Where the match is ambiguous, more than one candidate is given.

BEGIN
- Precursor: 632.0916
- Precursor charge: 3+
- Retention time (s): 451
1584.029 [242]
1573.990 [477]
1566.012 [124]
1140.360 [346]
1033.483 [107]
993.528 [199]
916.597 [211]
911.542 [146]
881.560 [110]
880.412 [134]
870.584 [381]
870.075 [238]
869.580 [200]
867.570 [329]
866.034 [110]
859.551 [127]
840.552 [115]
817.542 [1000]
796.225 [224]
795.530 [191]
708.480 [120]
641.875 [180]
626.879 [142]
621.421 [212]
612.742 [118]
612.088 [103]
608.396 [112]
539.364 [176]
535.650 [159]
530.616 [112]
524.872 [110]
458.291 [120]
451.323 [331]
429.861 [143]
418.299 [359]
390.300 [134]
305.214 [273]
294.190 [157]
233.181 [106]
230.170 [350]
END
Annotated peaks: 451.323 -> y1 +K(tmtpro); 621.421 -> y3 +GL; 817.542 -> y5 +PV; 418.299 -> b1 +(tmtpro)-I; 539.364 -> b4++ +LNK(tmtpro); 390.300 -> a1; 305.214 -> whole tag
Peptide: (tmtpro)-ILNK(tmtpro)PVGLK(tmtpro)
Chance of being right: 98%
Precursor error: -3.5 ppm; Bond coverage: 4 of 8; Source protein: E3 ubiquitin-protein ligase Itchy homolog (ITCH, Q96J02); Residues: 667-675; Protein's organism: Homo sapiens; Precursor neutral mass: 1893.253 Da; Order taken from the database: L2-K4, P5-V6, G7-L8

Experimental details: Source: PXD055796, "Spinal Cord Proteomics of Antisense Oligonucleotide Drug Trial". The material is from Homo sapiens. Recorded for this sample: run type: fraction series; material: spinal cord tissue; extract: high-pH reversed-phase peptide fraction; fraction: 60. Digestion enzyme: trypsin. Spectra were recorded on Orbitrap Astral using HCD fragmentation.